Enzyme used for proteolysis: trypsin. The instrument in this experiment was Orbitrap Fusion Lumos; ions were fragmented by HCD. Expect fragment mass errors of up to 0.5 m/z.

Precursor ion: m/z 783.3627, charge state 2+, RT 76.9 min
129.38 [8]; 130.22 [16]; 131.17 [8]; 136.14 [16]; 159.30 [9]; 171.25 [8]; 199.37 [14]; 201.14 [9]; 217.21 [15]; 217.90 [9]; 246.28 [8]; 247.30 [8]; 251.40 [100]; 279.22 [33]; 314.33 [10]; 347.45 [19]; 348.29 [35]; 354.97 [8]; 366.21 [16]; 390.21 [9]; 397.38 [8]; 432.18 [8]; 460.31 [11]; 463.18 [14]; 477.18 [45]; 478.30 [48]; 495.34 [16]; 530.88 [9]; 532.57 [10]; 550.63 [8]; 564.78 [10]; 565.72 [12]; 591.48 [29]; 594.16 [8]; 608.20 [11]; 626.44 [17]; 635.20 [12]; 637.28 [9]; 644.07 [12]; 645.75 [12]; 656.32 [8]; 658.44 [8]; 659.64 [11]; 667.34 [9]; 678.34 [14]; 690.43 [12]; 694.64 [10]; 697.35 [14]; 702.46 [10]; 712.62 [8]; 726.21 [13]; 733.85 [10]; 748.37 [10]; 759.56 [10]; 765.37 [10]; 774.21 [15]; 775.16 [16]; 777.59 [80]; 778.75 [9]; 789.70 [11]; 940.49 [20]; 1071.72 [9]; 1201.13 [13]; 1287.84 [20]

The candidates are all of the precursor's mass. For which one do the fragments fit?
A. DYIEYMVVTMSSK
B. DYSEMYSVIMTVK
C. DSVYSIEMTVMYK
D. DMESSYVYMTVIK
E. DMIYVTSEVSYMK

Answer: B, DYSEMYSVIMTVK. The counts of b and y ions that match are 4 for A, 16 for B, 1 for C, 6 for D and 2 for E.

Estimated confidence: very strong
Assigned peaks: 130.22: y1-NH3, 136.14: immonium Y, 246.28: y2, 251.40: a2, 279.22: b2, 347.45: y3, 348.29: b3-H2O, 366.21: b3, 460.31: y4-H2O, 477.18: b4-H2O, 478.30: y4, 495.34: b4, 591.48: y5, 608.20: b5-H2O, 626.44: b5, 690.43: y6, 726.21: y12++, 759.56: y7-H2O, 777.59: y7, 778.75: y7 isotope, 940.49: y8, 1071.72: y9, 1287.84: y11